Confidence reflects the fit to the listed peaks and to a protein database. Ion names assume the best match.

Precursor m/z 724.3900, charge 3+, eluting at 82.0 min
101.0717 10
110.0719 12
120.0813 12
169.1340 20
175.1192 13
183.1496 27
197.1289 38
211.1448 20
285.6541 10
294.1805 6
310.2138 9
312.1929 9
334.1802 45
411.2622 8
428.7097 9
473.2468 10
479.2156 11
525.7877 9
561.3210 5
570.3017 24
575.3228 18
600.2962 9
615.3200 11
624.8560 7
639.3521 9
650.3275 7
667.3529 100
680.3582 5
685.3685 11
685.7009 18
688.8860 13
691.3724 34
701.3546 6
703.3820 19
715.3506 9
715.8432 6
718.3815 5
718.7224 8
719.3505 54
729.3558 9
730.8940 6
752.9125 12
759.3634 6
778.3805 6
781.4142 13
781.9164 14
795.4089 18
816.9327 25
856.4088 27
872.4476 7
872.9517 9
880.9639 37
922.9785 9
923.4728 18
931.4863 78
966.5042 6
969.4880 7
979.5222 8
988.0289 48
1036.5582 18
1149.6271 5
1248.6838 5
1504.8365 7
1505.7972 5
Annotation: {"y1 +R": 175.1192, "y4 +PSN": 473.2468, "y5 +P": 570.3017, "y5²⁺": 285.6541, "y6 +P": 667.3529, "y6²⁺": 334.1802, "y7 +Q": 795.4089, "y8 +Q": 923.4728, "y13²⁺": 730.8940, "y14²⁺ +T": 781.4142, "y15²⁺ +A": 816.9327, "y16²⁺ +Q": 880.9639, "y17²⁺ +T": 931.4863, "y18²⁺ +L": 988.0289, "y19²⁺ +P": 1036.5582, "y19³⁺": 691.3724, "b2 +VP": 197.1289, "b3 +L": 310.2138, "b4 +T": 411.2622, "b11": 1149.6271, "b11²⁺": 575.3228, "b12²⁺ +V": 624.8560, "b13²⁺ +Q": 688.8860, "b14 +Q": 1504.8365, "b14²⁺": 752.9125, "y6-NH3": 650.3275, "y7-NH3": 778.3805, "y11-H2O²⁺": 615.3200, "y16-NH3²⁺": 872.4476, "y17-NH3²⁺": 922.9785, "y18-NH3²⁺": 979.5222, "a2": 169.1340, "precursor-NH3³⁺": 718.7224, "int PL-CO": 183.1496, "int PL": 211.1448, "int PLT-H2O": 294.1805, "int PLT": 312.1929, "immonium Q": 101.0717, "y14²⁺ M+1": 781.9164, "y16-NH3²⁺ M+1": 872.9517}
Proposed peptide: VPLTQATRGPQVQQPPPSNR (confident, 99%)
Mods: none | Molecular formula: C93H155N31O29 | Calculated mass: 2170.1607 Da | Error: -5.8 ppm

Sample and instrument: Sample from Homo sapiens. The sample: material: cells; extract: HLA class I bound peptides (immunoprecipitation); fraction: SCX fraction 2. Acquired with HCD fragmentation.